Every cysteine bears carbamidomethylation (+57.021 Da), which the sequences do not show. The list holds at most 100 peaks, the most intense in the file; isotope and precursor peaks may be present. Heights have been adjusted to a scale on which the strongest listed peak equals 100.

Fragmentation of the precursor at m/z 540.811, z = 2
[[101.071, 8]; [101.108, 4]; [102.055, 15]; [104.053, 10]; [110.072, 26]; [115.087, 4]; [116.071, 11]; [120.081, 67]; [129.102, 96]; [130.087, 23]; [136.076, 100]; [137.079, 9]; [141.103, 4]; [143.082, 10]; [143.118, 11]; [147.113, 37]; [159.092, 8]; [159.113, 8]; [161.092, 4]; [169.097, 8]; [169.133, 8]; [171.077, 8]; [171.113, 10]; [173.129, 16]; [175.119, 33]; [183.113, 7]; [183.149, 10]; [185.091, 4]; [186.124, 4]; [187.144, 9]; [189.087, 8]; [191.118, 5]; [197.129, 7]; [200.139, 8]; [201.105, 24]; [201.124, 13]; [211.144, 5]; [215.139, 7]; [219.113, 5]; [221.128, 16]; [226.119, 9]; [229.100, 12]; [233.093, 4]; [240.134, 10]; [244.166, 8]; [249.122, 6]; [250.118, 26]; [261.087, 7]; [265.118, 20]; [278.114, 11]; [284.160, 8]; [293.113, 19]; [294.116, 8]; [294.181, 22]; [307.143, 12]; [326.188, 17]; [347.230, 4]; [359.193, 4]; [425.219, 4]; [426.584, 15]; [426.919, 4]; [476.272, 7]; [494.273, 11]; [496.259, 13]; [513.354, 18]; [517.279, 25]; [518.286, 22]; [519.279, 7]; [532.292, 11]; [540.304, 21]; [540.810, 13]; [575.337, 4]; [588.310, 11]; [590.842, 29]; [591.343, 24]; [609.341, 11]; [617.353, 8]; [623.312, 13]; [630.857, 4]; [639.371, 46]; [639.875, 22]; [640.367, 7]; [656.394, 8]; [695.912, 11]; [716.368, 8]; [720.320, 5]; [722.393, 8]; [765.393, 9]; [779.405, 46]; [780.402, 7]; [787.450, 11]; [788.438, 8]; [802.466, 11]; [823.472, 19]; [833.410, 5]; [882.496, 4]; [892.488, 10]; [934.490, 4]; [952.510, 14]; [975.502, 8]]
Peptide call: KETLLAMFK, probability 99%
Mods: none
Explained intensity: 31%
Bond coverage: 8 of 8
Fragment assignments: y1 at 147.113, y2 at 294.181, y3 at 425.219, y4 at 496.259, y5 at 609.341, y7 at 823.472, y8 at 952.510, b3 at 359.193, b6 at 656.394, b7 at 787.450, b8 at 934.490, y1-H2O at 129.102, y1-NH3 at 130.087, b2-H2O at 240.134, b6-NH3 at 639.371, a1 at 101.108, prec-NH3 2+ at 532.292, prec 2+ at 540.810, imm(E) at 102.055, imm(M) at 104.053, imm(F) at 120.081

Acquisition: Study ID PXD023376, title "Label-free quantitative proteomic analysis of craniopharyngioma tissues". The sample material stems from Homo sapiens. Sample conditions: material: tumor tissue; clinical group: papillary craniopharyngioma. Digestion was done with trypsin. These are HCD spectra acquired on Q Exactive Plus.